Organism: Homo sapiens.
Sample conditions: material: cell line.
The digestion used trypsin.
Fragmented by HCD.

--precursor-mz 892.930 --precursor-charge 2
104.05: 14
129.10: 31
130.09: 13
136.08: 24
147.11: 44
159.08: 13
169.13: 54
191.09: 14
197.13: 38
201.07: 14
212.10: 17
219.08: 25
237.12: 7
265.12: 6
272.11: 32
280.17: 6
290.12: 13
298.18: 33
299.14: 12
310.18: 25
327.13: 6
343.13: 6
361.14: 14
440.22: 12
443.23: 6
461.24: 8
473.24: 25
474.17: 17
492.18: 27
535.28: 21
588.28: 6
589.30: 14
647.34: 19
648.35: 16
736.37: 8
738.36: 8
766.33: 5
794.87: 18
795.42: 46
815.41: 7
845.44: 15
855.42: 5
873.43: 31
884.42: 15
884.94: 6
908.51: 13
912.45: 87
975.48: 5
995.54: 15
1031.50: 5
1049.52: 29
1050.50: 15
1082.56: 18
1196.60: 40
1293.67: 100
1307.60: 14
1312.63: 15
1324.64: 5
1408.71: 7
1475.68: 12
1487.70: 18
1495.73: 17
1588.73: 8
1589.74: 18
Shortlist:
* PVTYQFHPNLDYYK (confidence 0.90)
Formula: C86H117N19O23 | Bonds covered: 11 of 13 | Taxon: Homo sapiens | Measured neutral mass: 1783.845 Da
Labelled peaks: 147.11 (y1), 310.18 (y2), 473.24 (y3), 588.28 (y4), 815.41 (y6), 912.45 (y7), 1049.52 (y8), 1196.60 (y9), 1324.64 (y10), 1487.70 (y11), 1588.73 (y12), 794.87 (y12++), 197.13 (b2), 298.18 (b3), 461.24 (b4), 589.30 (b5), 736.37 (b6), 873.43 (b7), 1312.63 (b11), 1475.68 (b12), 738.36 (b12++), 129.10 (y1-H2O), 130.09 (y1-NH3), 1031.50 (y8-H2O), 1307.60 (y10-NH3), 280.17 (b3-H2O), 443.23 (b4-H2O), 855.42 (b7-H2O), 169.13 (a2), 845.44 (a7), 884.42 (precursor-NH3++), 212.10 (int. PN), 237.12 (int. TY-CO), 265.12 (int. TY), 440.22 (int. PNLD), 136.08 (immonium Y)